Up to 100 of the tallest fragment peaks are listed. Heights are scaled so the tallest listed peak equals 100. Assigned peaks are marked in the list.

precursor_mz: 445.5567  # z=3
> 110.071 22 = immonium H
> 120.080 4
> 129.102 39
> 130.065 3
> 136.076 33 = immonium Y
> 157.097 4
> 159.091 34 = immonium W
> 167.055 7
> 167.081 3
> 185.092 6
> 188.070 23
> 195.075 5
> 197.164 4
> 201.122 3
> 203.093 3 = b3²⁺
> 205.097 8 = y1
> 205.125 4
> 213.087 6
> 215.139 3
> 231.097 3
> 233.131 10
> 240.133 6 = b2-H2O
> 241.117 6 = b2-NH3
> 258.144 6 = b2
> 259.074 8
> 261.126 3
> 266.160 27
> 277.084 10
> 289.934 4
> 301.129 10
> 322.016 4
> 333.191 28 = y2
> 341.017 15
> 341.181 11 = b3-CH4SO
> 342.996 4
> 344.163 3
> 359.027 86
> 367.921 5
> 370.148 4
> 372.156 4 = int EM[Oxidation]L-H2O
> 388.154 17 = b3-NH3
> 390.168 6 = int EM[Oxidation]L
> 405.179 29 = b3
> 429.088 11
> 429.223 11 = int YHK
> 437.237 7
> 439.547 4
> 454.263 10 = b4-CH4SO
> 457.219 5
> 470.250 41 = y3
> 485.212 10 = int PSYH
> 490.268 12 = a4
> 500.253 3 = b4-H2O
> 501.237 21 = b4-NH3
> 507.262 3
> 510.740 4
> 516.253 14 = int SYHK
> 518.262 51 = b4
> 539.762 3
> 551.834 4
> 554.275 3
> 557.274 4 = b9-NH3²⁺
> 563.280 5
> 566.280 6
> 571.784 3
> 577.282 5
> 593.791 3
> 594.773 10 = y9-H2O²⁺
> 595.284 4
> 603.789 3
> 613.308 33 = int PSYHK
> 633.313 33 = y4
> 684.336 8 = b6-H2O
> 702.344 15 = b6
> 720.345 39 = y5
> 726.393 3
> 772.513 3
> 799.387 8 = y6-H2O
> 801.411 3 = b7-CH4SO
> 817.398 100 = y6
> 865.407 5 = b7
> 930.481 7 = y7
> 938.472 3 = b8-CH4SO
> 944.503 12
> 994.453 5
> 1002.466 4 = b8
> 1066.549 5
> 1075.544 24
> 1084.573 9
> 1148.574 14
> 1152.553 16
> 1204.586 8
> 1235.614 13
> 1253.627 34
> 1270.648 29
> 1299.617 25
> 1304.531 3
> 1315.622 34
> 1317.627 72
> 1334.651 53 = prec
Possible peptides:
  KEM[Oxidation]LPSYHKW, 99%
Elemental formula: C62H91N15O16S
Monoisotopic mass: 1333.6489 Da
Bond coverage: 8 of 9
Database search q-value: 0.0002
Species: Homo sapiens
Neutral mass: 1333.648 Da
Residues whose order the peaks leave open: K1-E2

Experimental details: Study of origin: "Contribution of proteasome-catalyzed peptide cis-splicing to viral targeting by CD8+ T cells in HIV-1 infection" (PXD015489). Organism: Homo sapiens. The peptides went into the measurement without being digested by a protease. Spectrometer: Orbitrap Fusion Lumos.